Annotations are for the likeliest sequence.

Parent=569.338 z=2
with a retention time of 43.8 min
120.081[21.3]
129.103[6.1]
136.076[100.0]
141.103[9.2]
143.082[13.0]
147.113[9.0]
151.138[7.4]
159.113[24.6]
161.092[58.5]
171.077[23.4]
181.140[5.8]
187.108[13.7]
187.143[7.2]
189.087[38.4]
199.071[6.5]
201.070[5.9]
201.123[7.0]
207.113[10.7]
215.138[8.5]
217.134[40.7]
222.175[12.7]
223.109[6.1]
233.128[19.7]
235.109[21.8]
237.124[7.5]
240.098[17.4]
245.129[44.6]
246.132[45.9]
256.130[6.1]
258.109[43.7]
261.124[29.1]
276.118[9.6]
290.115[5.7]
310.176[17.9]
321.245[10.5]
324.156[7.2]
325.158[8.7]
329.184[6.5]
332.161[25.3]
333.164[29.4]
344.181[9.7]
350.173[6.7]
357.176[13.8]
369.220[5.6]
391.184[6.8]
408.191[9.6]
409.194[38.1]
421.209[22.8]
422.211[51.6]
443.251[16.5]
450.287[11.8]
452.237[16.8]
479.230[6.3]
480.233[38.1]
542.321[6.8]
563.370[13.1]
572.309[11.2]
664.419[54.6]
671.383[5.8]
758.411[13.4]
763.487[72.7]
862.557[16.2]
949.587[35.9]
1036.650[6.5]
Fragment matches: 151.138 y1 | 222.175 y2 | 321.245 y3 | 450.287 y4 | 563.370 y5 | 664.419 y6 | 763.487 y7 | 862.557 y8 | 949.587 y9 | 189.087 b2 | 276.118 b3 | 171.077 b2-18 | 258.109 b3-18 | 357.176 b4-18 | 161.092 a2 | 344.181 int TLE | 443.251 int VTLE
Proposed peptides:
- TSSVVTLEVAK[Label:2H(4)] - 0.99
PTMs: a SILAC label on K11; Calculated monoisotopic mass: 1136.6591 Da; Taxon: Homo sapiens; Precursor neutral mass: 1136.661 Da; Order not fixed by the main ion series: T1-S2

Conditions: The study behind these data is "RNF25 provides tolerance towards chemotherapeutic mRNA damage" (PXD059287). organism=Homo sapiens. Conditions of this sample: strain: HAP1; material: cells; dose: 5 µM; time: 4 hours; extract: diGly (ubiquitin remnant) peptide enrichment. Protease: trypsin. Mass spectrometer: Q Exactive Plus. Fragmentation method: HCD.